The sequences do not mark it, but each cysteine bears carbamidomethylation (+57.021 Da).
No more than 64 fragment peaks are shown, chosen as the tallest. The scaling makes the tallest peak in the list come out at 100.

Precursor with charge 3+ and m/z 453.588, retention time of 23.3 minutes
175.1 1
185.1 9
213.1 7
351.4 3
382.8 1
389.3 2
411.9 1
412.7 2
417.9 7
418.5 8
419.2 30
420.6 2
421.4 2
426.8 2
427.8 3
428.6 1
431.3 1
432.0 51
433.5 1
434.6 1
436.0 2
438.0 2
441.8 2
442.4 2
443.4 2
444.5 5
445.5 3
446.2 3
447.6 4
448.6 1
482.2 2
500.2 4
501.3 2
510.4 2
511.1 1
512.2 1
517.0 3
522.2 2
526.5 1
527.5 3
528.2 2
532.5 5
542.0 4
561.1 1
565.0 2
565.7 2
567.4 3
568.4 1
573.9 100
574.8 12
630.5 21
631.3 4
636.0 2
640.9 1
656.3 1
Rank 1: VLNM[+15.9949]GSIKPIDR, 98%
Theoretical neutral mass: 1357.7388 Da
Intensity explained: 41%
Measured neutral mass: 1357.742 Da
Residues the ladder does not order: M4-K8, P9-R12
Fragment matches:
573.9 y10++
630.5 y11++
185.1 a2
213.1 b2
500.2 y4
517.0 y9++

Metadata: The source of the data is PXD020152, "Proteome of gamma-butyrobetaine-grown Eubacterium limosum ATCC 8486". The sample was prepared from Eubacterium limosum. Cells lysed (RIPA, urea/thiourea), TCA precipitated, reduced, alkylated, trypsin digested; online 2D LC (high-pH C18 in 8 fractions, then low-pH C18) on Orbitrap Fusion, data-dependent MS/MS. Sample details: strain: ATCC 8486; genome: CP019962.1; material: cells; treatment: gamma-butyrobetaine as growth substrate; dose: 50 mM; medium: defined anaerobic low salt medium. The digestion used trypsin. Which instrument? Orbitrap Fusion. Fragments were measured at unit resolution, so match them within 0.5 m/z.